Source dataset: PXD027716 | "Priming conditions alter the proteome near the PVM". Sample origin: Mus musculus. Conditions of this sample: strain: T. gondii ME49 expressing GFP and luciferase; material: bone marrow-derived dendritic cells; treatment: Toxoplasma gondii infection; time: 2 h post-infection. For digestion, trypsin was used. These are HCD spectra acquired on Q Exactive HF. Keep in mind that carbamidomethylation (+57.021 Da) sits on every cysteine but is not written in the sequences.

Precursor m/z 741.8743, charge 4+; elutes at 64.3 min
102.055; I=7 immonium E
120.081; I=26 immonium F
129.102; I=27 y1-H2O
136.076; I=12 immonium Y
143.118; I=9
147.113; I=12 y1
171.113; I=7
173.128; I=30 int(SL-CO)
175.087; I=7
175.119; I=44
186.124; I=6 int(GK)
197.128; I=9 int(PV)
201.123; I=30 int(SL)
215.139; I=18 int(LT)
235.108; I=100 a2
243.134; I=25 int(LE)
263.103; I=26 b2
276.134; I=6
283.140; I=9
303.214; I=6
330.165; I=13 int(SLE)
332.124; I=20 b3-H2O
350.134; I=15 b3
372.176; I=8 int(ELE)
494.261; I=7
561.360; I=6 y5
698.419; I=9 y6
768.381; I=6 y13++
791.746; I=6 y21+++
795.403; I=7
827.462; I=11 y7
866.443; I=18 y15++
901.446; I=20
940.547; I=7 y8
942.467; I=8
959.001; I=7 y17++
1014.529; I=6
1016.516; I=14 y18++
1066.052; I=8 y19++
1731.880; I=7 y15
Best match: DFSLELEVN(deam)GKPVTSDEYLEHSLTLK [98%]
Modified residues: deamidation on N9
Chemical formula: C132H206N30O47
Calculated monoisotopic mass: 2963.4652 Da
Share of listed intensity explained: 78%
Bonds covered: 13 of 25
Protein match: Guanylate-binding protein 2 (Gbp2, Q9Z0E6)
Position in protein: 182-207
Order not fixed by the main ion series: D1-F2, L4-E5, L6-E7, G10-K11, P12-V13, T14-Y18, S22-L25